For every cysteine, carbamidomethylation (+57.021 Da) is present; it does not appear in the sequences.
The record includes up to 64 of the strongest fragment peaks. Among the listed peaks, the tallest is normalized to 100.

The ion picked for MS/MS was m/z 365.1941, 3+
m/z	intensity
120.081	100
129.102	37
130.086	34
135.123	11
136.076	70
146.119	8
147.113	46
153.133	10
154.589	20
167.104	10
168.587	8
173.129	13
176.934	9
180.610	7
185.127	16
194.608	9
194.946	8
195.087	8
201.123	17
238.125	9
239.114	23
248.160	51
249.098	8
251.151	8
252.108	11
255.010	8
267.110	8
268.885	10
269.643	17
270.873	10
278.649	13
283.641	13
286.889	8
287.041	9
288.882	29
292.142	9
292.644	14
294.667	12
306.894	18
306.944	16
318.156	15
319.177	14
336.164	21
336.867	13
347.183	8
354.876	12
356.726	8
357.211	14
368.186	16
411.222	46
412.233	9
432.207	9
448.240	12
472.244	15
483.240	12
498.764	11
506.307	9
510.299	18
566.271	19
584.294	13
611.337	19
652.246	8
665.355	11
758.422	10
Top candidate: PTHFTVYTK (very strong)
Chemical formula: C52H76N12O14; Theoretical neutral mass: 1092.5604 Da; Intensity explained: 59%; Precursor neutral mass: 1092.560 Da; Residues whose order the peaks leave open: none
Identified fragments:
120.081,F immonium
136.076,Y immonium
248.160,y2
147.113,y1
411.222,y3
129.102,y1-18
130.086,y1-17
239.114,internal TH
336.164,b3
611.337,y5
566.271,b5-18
510.299,y4
201.123,internal TV
318.156,b3-18
292.644,b5^2+
584.294,b5
173.129,internal TV-28
283.641,b5-18^2+
483.240,b4
448.240,y7^2+
498.764,y8^2+
665.355,b6-18
758.422,y6
412.233,y3 isotope
168.587,b3^2+

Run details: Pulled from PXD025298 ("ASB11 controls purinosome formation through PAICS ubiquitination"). The sample was obtained from Homo sapiens. The study asks how the E3 ligase adaptor ASB11 controls purinosome formation through ubiquitination of the purine synthesis enzyme PAICS. Cells overexpressing ASB11 (heavy SILAC) or an empty vector (light SILAC) were treated with MG132 and mixed, and ubiquitinated peptides were enriched to map ASB11 substrates. The sample was digested using trypsin. Fragmentation was carried out by HCD.